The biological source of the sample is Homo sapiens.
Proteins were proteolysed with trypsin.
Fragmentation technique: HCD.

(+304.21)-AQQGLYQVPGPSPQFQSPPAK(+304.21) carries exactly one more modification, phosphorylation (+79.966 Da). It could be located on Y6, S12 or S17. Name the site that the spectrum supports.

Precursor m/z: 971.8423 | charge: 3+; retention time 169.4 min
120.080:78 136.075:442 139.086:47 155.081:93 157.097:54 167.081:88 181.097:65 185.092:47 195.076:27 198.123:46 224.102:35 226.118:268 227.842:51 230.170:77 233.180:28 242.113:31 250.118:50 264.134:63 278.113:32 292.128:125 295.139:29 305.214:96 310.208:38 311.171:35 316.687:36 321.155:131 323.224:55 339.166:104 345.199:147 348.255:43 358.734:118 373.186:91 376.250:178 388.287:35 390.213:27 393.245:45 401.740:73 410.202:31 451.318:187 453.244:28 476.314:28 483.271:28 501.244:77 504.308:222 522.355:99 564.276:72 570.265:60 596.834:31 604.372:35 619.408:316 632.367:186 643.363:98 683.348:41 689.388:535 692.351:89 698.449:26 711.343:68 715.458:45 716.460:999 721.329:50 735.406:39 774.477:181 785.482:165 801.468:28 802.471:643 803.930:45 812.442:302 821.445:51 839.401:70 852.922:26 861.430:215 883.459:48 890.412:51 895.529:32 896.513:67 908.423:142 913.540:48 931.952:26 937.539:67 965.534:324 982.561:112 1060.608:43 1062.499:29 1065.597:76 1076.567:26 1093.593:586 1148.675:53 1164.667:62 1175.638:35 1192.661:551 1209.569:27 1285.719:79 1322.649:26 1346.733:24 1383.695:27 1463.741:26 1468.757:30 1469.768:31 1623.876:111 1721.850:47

It is S17, and not S12, that fits y9++ at 692.351, y5+ at 883.459 and y9+ at 1383.695. The signal assigned to b6+ at 965.534, b7+ at 1093.593 and b8+ at 1192.661 is compatible with S17 and not with Y6. S17 is the site: (+304.21)-AQQGLYQVPGPSPQFQS(+79.97)PPAK(+304.21).

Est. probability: 0.99
Peak labels:
716.460  y4+
802.471  b5+
1093.593  b7+
1192.661  b8+
689.388  b4+
136.075  imm(Y)
965.534  b6+
619.408  y3+
812.442  y13-H3PO4++
226.118  internal PQ
504.308  b2+
861.430  y13++
451.318  y1+
632.367  b3+
774.477  a5+
376.250  b1+
785.482  y5-H3PO4+
292.128  internal YQ
358.734  y4++
1623.876  y13-H3PO4+
339.166  internal PGPS
522.355  y2+
643.363  y9-H3PO4++
305.214  whole tag
155.081  internal PG
373.186  internal PQF
692.351  y9++
167.081  internal PS-H2O
1285.719  y9-H3PO4+
120.080  imm(F)
501.244  internal PQFQ
1065.597  a7+
564.276  internal PGPSPQ
937.539  a6+
264.134  internal YQ-CO
1164.667  a8+
157.097  internal PS-CO
913.540  y6-H3PO4+
883.459  y5+
1721.850  y13+
185.092  internal PS
198.123  internal PQ-CO
393.245  y5-H3PO4++
1060.608  y7-H3PO4+
348.255  a1+
683.348  y9-H2O++
735.406  y11-H3PO4++
310.208  y3++
224.102  internal GPS-H2O
1175.638  b8-NH3+
604.372  a3+
242.113  internal GPS
410.202  internal PSPQ
476.314  a2+
1383.695  y9+
852.922  y13-NH3++
698.449  y4-H2O+
1076.567  b7-NH3+
1346.733  b10+